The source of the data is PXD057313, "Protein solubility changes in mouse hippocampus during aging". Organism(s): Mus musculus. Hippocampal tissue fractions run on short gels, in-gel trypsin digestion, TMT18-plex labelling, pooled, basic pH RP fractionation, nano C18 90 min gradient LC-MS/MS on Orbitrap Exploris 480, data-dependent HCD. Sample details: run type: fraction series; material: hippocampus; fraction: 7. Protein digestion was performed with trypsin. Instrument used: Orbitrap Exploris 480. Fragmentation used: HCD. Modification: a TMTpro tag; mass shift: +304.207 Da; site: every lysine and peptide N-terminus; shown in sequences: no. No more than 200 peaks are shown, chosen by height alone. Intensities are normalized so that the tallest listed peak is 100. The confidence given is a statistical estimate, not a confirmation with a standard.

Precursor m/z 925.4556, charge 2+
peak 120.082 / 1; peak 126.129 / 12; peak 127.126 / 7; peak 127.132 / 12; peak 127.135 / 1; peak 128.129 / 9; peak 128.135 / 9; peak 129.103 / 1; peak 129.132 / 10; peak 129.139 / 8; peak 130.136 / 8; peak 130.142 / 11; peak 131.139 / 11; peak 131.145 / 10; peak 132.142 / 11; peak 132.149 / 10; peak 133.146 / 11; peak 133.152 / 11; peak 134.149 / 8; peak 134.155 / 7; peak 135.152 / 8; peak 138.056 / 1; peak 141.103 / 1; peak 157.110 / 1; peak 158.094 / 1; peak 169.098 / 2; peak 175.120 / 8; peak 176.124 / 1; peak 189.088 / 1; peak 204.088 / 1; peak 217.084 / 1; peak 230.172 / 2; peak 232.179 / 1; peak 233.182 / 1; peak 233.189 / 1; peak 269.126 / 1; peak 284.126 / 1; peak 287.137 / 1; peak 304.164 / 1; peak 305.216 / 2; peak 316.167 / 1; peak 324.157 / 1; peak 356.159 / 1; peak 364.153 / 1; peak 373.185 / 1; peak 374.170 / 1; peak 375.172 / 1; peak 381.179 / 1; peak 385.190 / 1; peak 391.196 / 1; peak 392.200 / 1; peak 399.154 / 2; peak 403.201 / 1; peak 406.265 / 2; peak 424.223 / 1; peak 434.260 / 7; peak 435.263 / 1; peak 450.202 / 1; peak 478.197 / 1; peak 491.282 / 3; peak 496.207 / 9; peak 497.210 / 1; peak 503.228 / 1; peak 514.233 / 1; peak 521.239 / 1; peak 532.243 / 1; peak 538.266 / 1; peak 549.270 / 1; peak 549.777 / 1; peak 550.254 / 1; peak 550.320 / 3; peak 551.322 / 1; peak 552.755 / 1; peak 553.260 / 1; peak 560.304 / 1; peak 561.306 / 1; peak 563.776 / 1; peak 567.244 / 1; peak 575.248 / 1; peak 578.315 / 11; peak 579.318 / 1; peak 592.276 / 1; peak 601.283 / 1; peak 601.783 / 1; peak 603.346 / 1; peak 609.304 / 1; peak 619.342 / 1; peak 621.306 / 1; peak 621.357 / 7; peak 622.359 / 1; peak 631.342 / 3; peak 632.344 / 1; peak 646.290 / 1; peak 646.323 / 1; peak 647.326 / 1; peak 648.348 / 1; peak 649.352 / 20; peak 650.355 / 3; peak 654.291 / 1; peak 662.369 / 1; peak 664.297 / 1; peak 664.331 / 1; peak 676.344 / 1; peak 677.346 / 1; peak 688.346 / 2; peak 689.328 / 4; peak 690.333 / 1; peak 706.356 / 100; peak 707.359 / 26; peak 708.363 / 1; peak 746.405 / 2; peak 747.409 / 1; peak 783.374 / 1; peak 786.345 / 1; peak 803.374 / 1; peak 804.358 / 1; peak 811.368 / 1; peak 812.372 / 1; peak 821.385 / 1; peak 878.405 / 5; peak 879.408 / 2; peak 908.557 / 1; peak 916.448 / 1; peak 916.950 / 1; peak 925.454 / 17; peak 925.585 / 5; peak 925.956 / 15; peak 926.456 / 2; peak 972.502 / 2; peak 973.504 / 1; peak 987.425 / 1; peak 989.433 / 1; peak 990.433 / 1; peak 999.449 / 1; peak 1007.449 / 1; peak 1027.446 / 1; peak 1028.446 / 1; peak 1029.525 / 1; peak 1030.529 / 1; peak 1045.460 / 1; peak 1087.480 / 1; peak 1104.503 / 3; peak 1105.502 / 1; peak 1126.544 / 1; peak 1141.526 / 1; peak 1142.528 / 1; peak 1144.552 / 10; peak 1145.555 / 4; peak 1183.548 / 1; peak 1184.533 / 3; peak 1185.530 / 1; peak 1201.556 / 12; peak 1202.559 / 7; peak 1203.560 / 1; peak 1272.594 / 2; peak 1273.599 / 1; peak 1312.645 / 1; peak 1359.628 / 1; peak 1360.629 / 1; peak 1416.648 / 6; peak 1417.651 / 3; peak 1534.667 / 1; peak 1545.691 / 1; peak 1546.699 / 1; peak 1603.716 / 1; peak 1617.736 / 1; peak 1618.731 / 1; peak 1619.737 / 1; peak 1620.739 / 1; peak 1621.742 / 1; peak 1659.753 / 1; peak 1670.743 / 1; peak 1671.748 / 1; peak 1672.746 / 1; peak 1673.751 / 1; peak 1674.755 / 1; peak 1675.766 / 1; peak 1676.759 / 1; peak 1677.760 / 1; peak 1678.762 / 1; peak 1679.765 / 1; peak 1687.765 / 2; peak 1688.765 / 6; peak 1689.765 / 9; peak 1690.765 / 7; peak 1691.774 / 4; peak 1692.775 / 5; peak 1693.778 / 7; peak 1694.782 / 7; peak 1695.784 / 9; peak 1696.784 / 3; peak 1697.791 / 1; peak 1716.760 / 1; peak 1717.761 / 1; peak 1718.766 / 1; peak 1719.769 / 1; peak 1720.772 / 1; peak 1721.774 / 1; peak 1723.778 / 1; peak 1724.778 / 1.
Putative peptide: EGSAPPEGDPAFSER
Confidence: 99%
Other candidates: -
Theoretical neutral mass: 1848.8815 Da; Organism: Mus musculus; Measured neutral mass: 1848.897 Da; Order not fixed by the main ion series: none
Peaks accounted for:
ion	m/z
y_6	706.36
y_6 M+1	707.36
b_4	649.35
parent++	925.45
parent++ M+1	925.96
y_11	1201.56
reporter	126.13
reporter	127.13
reporter	131.14
b_3	578.32
reporter	132.14
reporter	133.15
reporter	130.14
reporter	133.15
reporter	132.15
b_9	1144.55
reporter	131.15
reporter	129.13
reporter	128.14
reporter	128.13
int. PPEGD	496.21
reporter	135.15
y_1	175.12
reporter	129.14
reporter	134.15
reporter	130.14
reporter	134.16
b_1	434.26
y_11 M+1	1202.56
a_4	621.36
reporter	127.13
y_14	1416.65
y_8	878.41
b_9 M+1	1145.56
y_6-NH3	689.33
b_4 M+1	650.36
y_14 M+1	1417.65
b_4-H2O	631.34
y_10	1104.50
a_3	550.32
b_2	491.28
y_11-NH3	1184.53
y_6-H2O	688.35
y_12	1272.59
a_1	406.27
b_5	746.41
parent++ M+2	926.46
int. PEGD	399.15
y_8 M+1	879.41
int. AP	169.10
intact tag	305.22
b_7	972.50
y_11++	601.28
int. PPEGD M+1	497.21
y_10 M+1	1105.50
y_6 M+2	708.36
y_4-NH3	521.24
y_4	538.27
b_3-H2O	560.30
y_3	391.20
b_3 M+1	579.32
parent-H2O++	916.45
y_3-NH3	374.17
int. PAF	316.17
y_11-NH3 M+1	1185.53
int. PAFSE	532.24
y_12 M+1	1273.60
y_13	1359.63
int. AP-CO	141.10
int. PAFS	403.20
y_13 M+1	1360.63
y_11-H2O	1183.55
y_7-H2O	803.37
y_2-NH3	287.14
y_11 M+2	1203.56
a_4 M+1	622.36
y_1-NH3	158.09
y_9	1007.45
y_7-NH3	804.36
y_6-NH3 M+1	690.33
b_1 M+1	435.26
y_11++ M+1	601.78
y_2	304.16
int. PPE	324.16
b_9-H2O	1126.54
b_8	1029.53
parent-H2O++ M+1	916.95
Imm-F	120.08
int. SE	217.08
y_7	821.39
b_4-H2O M+1	632.34
b_7 M+1	973.50
reporter	127.14
y_9-H2O	989.43
y_1-H2O	157.11
b_8 M+1	1030.53
y_9-H2O M+1	990.43
int. PPEG	381.18
y_1 M+1	176.12
int. SE-CO	189.09
y_5-NH3	592.28
int. FSE	364.15
a_3 M+1	551.32
y_5	609.30
b_3-H2O M+1	561.31
y_3 M+1	392.20
int. PEG	284.13
b_11	1312.65
y_10++	552.76
y_10++ M+1	553.26
y_10-NH3	1087.48
b_5 M+1	747.41
int. PEGDPA	567.24
y_3-H2O	373.19
y_3-NH3 M+1	375.17